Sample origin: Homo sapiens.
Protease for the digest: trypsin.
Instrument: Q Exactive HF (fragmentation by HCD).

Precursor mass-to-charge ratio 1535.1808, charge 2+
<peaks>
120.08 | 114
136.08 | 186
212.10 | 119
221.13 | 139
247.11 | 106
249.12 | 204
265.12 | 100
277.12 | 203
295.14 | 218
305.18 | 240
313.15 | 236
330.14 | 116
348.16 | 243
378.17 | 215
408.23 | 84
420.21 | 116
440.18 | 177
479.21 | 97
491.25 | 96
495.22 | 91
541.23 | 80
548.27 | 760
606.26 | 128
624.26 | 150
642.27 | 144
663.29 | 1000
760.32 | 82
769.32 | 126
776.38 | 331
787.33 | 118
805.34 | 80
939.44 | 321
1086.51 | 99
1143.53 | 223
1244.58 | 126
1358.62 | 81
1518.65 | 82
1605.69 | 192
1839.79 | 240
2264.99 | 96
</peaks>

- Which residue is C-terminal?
  K, lysine.

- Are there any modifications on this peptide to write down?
  Yes. The peptide carries the following: carbamidomethylation on C14 and deamidation on N21.

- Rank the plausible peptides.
  1. YTTFEYPNTISFSC[Carbamidomethyl]NTGFYLN[Deamidated]GADSAK (99%)

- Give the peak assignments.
  120.08 is immonium F; 136.08 is immonium Y; 212.10 is int(PN); 221.13 is int(TF-CO); 247.11 is b2-H2O; 249.12 is int(TF); 265.12 is b2; 277.12 is int(FE); 295.14 is int(PNT-H2O); 305.18 is y3; 313.15 is int(PNT); 348.16 is b3-H2O; 378.17 is int(TFE); 420.21 is y4; 440.18 is int(FEY); 479.21 is int(TTFE); 491.25 is y5; 495.22 is b4-H2O; 541.23 is int(TFEY); 548.27 is y6; 624.26 is b5-H2O; 642.27 is b5; 663.29 is y7; 776.38 is y8; 787.33 is b6-H2O; 805.34 is b6; 939.44 is y9; 1086.51 is y10; 1143.53 is y11; 1244.58 is y12; 1358.62 is y13; 1518.65 is y14; 1605.69 is y15; 1839.79 is y17; 2264.99 is y21

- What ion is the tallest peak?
  The ion y7 accounts for m/z 663.29: the last 7 residues (NGADSAK), charge 1+.

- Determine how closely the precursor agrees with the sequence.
  The m/z should be 1535.1766 in theory, so the error is +2.8 ppm.